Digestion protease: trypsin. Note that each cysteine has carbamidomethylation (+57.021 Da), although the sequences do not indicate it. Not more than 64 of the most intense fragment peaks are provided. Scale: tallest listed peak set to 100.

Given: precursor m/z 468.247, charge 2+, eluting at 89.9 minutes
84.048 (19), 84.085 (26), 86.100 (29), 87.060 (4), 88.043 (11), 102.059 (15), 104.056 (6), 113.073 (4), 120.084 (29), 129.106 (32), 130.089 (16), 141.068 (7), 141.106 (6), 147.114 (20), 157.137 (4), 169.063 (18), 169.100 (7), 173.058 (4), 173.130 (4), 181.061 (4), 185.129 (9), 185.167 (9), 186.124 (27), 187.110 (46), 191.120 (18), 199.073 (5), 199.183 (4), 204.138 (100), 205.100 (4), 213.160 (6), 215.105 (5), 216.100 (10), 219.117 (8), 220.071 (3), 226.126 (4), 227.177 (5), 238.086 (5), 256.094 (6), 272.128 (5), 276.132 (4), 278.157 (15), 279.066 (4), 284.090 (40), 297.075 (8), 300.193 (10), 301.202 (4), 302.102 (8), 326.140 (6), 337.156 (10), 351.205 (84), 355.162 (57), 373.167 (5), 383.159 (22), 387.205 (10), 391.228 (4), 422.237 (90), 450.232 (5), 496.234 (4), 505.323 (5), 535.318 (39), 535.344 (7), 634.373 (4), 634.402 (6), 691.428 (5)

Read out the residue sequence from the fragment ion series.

The precursor is at m/z 468.247, its charge is 2+, and its neutral mass is 934.479 Da.

y ions: C-terminus first, starting mass water plus a proton (19.018):
y1 147.114: +128.096 = K
y2 204.138: +57.024 = G
y3 351.205: +147.067 = F
y4 422.237: +71.032 = A
y5 535.318: +113.081 = L/I
y6 634.402: +99.084 = V
Between the last y ion and the whole peptide (MH+): 301.08 = an open gap

These steps get as far as [gap 301.08]VLAFGK, leaving the gaps open. I and L are not distinguished.

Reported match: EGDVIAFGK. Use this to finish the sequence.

EGD accounts for the 301.08 gap (calc. 301.091).
The whole peptide comes to 934.476 Da, against 934.479 measured.

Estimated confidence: 0.99
Fragment assignments: y2 204.138; y4 422.237; y3 351.205; y2-NH3 187.110; b3-H2O 284.090; y5 535.318; Imm-F 120.084; y2-H2O 186.124; b4-H2O 383.159; y1 147.114; b2-H2O 169.063; internal AF-CO 191.120; y1-NH3 130.089; internal IA 185.129; internal VI-CO 185.167; b3 302.102; internal AF 219.117; y6 634.402; internal VI 213.160; internal GDV 272.128; internal DV 215.105; internal GD 173.058; internal FG 205.100; b5-H2O 496.234; internal IA-CO 157.137